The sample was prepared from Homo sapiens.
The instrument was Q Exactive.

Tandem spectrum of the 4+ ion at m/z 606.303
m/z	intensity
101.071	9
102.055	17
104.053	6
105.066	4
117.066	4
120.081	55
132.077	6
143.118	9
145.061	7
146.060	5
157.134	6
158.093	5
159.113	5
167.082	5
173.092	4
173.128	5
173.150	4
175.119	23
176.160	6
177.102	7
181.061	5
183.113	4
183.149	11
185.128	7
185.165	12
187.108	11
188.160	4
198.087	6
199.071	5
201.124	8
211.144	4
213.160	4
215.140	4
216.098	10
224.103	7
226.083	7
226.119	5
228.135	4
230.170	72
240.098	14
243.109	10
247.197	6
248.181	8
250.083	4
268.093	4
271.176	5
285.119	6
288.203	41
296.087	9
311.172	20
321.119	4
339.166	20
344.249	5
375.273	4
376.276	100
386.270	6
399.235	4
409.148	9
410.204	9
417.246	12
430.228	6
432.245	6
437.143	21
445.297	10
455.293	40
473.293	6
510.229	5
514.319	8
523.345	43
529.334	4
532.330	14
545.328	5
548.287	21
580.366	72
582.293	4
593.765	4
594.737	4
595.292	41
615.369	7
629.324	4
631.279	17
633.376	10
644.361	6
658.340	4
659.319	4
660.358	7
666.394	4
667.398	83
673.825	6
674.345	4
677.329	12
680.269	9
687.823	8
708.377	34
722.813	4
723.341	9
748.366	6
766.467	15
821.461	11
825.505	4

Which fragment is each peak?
{"102.055": "imm E", "120.081": "imm F", "230.170": "cleaved tag", "243.109": "internal ANG", "376.276": "y1", "386.270": "b1", "455.293": "b2-H3PO4", "510.229": "b8-H3PO4^2", "523.345": "y2", "580.366": "y3", "594.737": "b9^2", "631.279": "b11-H3PO4^2", "666.394": "b5-H3PO4", "667.398": "y4", "680.269": "b11^2", "687.823": "b12-H3PO4^2", "723.341": "b13-H3PO4^2", "766.467": "y5"}

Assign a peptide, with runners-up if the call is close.
[+229.1629]-RS[+79.9663]PGGGS[+79.9663]EANGLALVSGFK[+229.1629] (confidence 0.99)

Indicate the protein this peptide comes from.
Tight junction protein ZO-3 (TJP3, O95049), residues 163 to 181.

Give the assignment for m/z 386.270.
m/z 386.270 = b1; the first residue (R), charge 1+.